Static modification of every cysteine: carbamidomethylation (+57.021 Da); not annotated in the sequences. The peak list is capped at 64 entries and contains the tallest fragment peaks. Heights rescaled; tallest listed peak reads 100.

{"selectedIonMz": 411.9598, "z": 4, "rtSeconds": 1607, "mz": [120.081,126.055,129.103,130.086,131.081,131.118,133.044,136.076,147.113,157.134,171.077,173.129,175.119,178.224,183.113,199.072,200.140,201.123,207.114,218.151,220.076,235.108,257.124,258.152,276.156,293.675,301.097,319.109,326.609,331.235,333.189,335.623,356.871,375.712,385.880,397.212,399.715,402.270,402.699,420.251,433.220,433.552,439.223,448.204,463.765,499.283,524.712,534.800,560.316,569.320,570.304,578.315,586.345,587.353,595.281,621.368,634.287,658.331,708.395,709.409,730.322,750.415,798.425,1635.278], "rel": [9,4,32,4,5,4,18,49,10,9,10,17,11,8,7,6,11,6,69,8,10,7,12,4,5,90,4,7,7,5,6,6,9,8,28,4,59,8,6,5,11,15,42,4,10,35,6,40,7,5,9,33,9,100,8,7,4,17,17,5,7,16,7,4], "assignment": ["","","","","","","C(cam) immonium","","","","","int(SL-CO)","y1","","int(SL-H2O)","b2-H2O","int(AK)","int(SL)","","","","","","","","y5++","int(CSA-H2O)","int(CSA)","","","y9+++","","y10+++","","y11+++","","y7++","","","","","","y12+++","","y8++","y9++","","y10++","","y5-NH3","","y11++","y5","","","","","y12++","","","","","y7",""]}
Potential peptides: {"ESLCSAAKPDAPSRR": "99%"}
PTMs: only the fixed ones; Theoretical neutral mass: 1643.8050 Da; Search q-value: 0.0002; Neutral mass: 1643.810 Da; Order not fixed by the main ion series: E1-L3, P9-D10, A11-R14

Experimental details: The protease here was trypsin. Mass spectrometer: Orbitrap Fusion Lumos. Fragmentation method: HCD.